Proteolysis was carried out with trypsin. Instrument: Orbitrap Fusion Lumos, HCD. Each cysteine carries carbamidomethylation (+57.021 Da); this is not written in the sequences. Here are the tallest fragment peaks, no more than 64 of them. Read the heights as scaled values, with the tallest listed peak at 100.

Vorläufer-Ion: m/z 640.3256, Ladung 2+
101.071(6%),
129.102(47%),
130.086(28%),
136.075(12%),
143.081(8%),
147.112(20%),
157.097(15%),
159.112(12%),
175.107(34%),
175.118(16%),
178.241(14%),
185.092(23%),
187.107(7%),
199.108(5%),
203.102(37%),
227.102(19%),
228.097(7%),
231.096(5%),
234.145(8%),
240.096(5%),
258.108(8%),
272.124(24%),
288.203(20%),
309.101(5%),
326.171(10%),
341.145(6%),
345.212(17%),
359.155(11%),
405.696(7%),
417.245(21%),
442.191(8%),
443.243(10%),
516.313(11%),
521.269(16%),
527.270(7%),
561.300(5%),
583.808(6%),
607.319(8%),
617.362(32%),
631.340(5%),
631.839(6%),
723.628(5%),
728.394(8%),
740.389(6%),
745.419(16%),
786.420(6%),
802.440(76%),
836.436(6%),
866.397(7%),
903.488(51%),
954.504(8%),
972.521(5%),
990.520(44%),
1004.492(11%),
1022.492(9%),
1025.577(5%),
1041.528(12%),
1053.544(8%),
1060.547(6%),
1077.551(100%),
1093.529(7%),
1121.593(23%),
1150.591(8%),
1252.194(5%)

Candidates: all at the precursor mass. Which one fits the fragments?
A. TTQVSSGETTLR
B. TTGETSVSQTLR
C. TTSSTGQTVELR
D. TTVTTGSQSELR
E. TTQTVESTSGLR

C - TTSSTGQTVELR. The counts of b and y ions that match are 4 for A, 4 for B, 11 for C, 5 for D and 4 for E.

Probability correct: 0.99
Ion assignments: [(101.071, "immonium Q"), (175.107, "a2"), (175.118, "y1"), (185.092, "b2-H2O"), (203.102, "b2"), (272.124, "b3-H2O"), (288.203, "y2"), (359.155, "b4-H2O"), (417.245, "y3"), (443.243, "y8-H2O++"), (516.313, "y4"), (617.362, "y5"), (728.394, "y6-NH3"), (745.419, "y6"), (802.440, "y7"), (903.488, "y8"), (990.520, "y9"), (1077.551, "y10")]